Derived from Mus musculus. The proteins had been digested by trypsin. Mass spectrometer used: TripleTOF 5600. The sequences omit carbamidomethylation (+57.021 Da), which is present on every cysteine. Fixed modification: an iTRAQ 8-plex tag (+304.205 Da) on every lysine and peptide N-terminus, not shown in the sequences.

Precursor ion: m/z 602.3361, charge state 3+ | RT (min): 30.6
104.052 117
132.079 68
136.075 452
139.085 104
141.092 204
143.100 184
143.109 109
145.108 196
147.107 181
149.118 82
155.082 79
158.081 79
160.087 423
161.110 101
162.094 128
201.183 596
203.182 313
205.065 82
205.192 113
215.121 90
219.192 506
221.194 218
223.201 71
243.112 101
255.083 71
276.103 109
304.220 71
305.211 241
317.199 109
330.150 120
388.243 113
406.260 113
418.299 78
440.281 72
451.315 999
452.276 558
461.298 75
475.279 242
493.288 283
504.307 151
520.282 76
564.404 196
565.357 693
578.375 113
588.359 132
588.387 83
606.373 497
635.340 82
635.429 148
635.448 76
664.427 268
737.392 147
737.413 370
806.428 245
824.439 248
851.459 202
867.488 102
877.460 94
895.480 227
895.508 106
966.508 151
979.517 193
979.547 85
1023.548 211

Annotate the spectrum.
y1 +K: 451.315
y2 +I: 564.404
y3 +A: 635.448
b1 +F: 452.276
b2 +L: 565.357
b4 +GD: 737.413
b5 +S: 824.439
b6 +A: 895.480
b7 +A: 966.508
b8 +G: 1023.548
b5-18: 806.428
b6-18: 877.460
a6: 867.488
immonium M: 104.052
cleaved tag: 305.211

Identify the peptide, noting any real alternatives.
1. FLGDSAAGM(ox)AIK (0.99)

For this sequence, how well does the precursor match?
The computed m/z is 602.3411; the error is therefore -8.3 ppm.